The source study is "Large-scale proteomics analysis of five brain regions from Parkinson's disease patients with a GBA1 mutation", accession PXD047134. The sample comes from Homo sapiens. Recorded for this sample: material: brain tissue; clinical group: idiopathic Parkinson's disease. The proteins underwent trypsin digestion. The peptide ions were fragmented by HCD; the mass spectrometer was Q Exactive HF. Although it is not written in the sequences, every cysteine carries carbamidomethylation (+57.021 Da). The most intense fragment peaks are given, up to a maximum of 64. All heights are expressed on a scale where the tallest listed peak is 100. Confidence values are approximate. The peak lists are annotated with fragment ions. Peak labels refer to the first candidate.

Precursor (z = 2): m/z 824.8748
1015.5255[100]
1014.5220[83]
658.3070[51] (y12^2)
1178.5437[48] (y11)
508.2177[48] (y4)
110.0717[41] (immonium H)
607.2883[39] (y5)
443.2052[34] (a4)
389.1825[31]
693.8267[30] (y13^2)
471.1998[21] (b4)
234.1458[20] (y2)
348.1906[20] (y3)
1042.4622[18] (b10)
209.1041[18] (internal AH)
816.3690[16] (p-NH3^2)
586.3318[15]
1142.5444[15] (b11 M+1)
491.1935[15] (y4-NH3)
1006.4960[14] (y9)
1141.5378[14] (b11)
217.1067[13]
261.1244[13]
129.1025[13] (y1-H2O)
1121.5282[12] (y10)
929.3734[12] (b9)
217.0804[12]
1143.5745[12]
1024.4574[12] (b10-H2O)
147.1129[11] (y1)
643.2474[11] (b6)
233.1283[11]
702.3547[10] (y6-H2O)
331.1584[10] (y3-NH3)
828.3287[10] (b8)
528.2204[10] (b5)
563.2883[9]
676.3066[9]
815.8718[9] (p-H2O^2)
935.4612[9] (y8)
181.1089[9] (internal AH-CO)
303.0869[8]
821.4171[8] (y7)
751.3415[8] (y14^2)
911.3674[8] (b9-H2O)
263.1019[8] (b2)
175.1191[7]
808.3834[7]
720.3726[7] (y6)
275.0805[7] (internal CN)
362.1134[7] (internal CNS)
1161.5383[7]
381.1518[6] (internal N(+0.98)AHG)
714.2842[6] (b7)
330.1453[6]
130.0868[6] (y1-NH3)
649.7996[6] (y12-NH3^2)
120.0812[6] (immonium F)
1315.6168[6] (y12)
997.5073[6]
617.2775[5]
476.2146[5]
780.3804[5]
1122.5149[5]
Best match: FN(+0.98)AHGDANTIVCNSK
Est. probability: 99%
Modifications: deamidation on N2
Elemental formula: C68H105N21O25S
Precursor error: +2.4 ppm
Matched intensity: 65%
Taxon: Homo sapiens
Order not shown by the fragments: none